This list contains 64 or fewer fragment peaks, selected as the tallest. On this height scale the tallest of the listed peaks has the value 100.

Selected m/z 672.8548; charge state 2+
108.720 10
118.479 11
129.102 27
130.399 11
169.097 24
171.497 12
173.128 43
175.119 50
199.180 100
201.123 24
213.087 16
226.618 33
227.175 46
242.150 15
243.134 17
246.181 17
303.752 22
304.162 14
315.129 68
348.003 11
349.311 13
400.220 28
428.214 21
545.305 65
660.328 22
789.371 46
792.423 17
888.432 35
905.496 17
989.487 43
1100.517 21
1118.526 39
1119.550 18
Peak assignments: internal-TV-CO 173.13, y1+ 175.12, a2+ 199.18, internal-TV 201.12, b2+ 227.18, internal-IQ 242.15, internal-LE 243.13, y2+ 304.16, y4+ 545.31, y5+ 660.33, y6+ 789.37, y7+ 888.43, y8+ 989.49, y9-H2O+ 1100.52, y9+ 1118.53
Sequences that fit:
1) ILETVEDIQER - 99%
Mods: none; Elemental formula: C57H97N15O22; Explained intensity: 60%; Bonds covered: 8 of 10; From protein: Spectrin alpha chain (alpha-Spec, P13395); Position in protein: 11-21; Observed mass: 1343.695 Da; Residues whose order the peaks leave open: I8-Q9

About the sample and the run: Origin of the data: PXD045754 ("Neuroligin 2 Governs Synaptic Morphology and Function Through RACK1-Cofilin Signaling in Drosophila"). The sample under study is from Drosophila melanogaster. The peptides come from proteins digested with trypsin. The mass spectrometer used was Q Exactive, with HCD as the fragmentation method.